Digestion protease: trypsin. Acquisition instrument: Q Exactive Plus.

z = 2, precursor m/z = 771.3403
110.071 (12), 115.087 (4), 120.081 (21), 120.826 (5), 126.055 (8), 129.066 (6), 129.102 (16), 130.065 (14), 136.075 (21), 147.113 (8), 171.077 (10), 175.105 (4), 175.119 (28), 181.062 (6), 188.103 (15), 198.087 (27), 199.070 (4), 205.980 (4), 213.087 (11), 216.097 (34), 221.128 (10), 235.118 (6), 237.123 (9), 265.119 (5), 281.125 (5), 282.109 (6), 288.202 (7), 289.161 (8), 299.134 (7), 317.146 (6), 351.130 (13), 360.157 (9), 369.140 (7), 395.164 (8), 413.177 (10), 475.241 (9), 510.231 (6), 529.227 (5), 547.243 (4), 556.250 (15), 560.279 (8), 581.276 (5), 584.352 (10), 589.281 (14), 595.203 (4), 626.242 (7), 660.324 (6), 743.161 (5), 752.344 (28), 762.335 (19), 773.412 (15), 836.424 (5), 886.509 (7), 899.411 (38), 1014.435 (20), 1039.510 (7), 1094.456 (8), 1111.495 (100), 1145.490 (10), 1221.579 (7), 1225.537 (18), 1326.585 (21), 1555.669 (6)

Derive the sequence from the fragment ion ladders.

Precursor neutral mass is 1540.666 Da (m/z 771.3403, charge state 2+).

y series, C-terminal end first, starting from the mass of water plus a proton (19.018):
y1 175.119: +156.101 = R
y2 289.161: +114.042 = N
y3 475.241: +186.080 = W
y4 589.281: +114.040 = N
y5 752.344: +163.063 = Y
y6 899.411: +147.067 = F
y7 1014.435: +115.024 = D
y8 1111.495: +97.060 = P
y9 1225.537: +114.042 = N
y10 1326.585: +101.048 = T
Step from the last y ion to MH+: 215.09 = a gap that fits N + T, or Q + S (order open)

b ladder, starting at 1.007 for a proton, read from the N-terminus:
b2 216.097: +215.090 = a gap that fits N + T, or Q + S (order open)
b3 317.146: +101.049 = T

Combined: [215.090]TNPDFYNWNR. These steps give only the mass of each gap.

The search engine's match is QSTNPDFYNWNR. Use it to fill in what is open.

215.090: QS, 215.091 by calculation
Whole peptide: calculated 1540.670 Da, measured 1540.666.

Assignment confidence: near certain
Assignments: 120.081 [Imm-F], 136.075 [Imm-Y], 175.119 [y1], 188.103 [a2], 198.087 [b2-H2O], 199.070 [b2-NH3], 213.087 [int. PD], 216.097 [b2], 289.161 [y2], 299.134 [b3-H2O], 317.146 [b3], 360.157 [int. PDF], 413.177 [b4-H2O], 475.241 [y3], 510.231 [b5-H2O], 547.243 [y8-H2O++], 556.250 [y8++], 589.281 [y4], 626.242 [b6-NH3], 752.344 [y5], 762.335 [prec-H2O++], 899.411 [y6], 1014.435 [y7], 1094.456 [y8-NH3], 1111.495 [y8], 1225.537 [y9], 1326.585 [y10]